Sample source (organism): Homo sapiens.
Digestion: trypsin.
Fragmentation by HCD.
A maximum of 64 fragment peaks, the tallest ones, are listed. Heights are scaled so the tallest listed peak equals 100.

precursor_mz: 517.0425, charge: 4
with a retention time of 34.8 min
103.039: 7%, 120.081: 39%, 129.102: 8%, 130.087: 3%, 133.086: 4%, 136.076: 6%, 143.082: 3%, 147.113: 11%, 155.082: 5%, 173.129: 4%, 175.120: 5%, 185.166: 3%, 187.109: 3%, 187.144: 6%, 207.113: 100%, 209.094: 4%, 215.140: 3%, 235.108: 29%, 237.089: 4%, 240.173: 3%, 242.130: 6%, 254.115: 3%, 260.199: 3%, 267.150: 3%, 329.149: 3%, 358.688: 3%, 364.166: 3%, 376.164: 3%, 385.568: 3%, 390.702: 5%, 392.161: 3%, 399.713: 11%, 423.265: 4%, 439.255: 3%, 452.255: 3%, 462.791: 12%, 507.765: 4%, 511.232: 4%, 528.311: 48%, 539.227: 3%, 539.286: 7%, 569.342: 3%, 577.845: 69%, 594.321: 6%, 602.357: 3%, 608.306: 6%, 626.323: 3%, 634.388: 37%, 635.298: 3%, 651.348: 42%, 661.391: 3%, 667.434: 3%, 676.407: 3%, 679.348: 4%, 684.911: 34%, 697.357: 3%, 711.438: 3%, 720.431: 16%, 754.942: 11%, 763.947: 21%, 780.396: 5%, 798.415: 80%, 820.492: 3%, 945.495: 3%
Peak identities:
| m/z | ion |
|---|---|
| 143.082 | a1 |
| 155.082 | int. GP |
| 175.120 | y1 |
| 187.144 | int. TL-CO |
| 215.140 | int. TL |
| 254.115 | b2-H2O |
| 329.149 | b3 |
| 385.568 | y10^3+ |
| 423.265 | y11^3+ |
| 462.791 | y8^2+ |
| 528.311 | y9^2+ |
| 539.286 | b5 |
| 569.342 | y10-NH3^2+ |
| 577.845 | y10^2+ |
| 608.306 | b6-H2O |
| 626.323 | b6 |
| 634.388 | y11^2+ |
| 667.434 | y6 |
| 676.407 | y12-NH3^2+ |
| 679.348 | b7-H2O |
| 684.911 | y12^2+ |
| 697.357 | b7 |
| 711.438 | y13-H2O^2+ |
| 720.431 | y13^2+ |
| 754.942 | y14-H2O^2+ |
| 763.947 | y14^2+ |
| 780.396 | b8-H2O |
| 798.415 | b8 |
| 820.492 | y15^2+ |
Match: [Acetyl]-QTGPISATLVMTRPIKGPR
Certainty: 0.99
Elemental formula: C90H157N27O26S | Theoretical neutral mass: 2064.1514 Da | Intensity explained: 54% | Backbone bonds with an ion: 11 of 18 | Protein: Fibulin-5 (FBLN5, Q9UBX5) | Protein positions: 396-414 | Protein's organism: Homo sapiens | Residues whose order the peaks leave open: Q1-G3, T12-R13, P14-P18